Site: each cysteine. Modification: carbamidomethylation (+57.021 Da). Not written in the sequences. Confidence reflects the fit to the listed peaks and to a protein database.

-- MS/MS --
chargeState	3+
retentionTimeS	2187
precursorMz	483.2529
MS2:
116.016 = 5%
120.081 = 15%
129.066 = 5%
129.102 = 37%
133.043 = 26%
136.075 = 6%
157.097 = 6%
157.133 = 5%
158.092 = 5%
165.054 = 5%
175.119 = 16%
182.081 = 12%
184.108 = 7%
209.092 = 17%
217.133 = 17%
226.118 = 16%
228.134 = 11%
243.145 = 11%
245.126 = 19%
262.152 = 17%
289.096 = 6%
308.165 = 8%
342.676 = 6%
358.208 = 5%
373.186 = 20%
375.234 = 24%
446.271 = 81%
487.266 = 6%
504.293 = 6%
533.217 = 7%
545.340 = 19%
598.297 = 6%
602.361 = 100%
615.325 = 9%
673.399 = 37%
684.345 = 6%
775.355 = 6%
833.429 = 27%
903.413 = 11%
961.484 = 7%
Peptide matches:
1. NKPFQCAGVALSR, near certain, 98%
Theoretical neutral mass: 1446.7402 Da | Precursor mass error: -2.3 ppm | Explained intensity: 86% | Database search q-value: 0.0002 | Cleavage: one end was not made by the enzyme
Explained peaks:
- 120.081: F immonium
- 129.066: internal AG
- 129.102: internal GV-CO
- 133.043: C(cam) immonium
- 157.097: internal GV
- 158.092: y1-NH3
- 175.119: y1
- 226.118: b2-NH3
- 228.134: internal AGV
- 243.145: b2
- 245.126: y2-NH3
- 262.152: y2
- 289.096: internal QC
- 308.165: b5(2+)
- 358.208: y3-NH3
- 373.186: internal PFQ
- 375.234: y3
- 446.271: y4
- 487.266: b4
- 533.217: internal PFQC
- 545.340: y5
- 598.297: b5-NH3
- 602.361: y6
- 615.325: b5
- 673.399: y7
- 775.355: b6
- 833.429: y8
- 903.413: b8
- 961.484: y9

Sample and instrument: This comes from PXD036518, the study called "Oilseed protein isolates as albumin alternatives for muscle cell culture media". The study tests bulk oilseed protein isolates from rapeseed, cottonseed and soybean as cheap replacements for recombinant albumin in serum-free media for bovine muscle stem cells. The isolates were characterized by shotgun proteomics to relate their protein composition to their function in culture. Peptides were produced with trypsin as the protease. Fragmentation was carried out by HCD, with Orbitrap Exploris 480 as the instrument.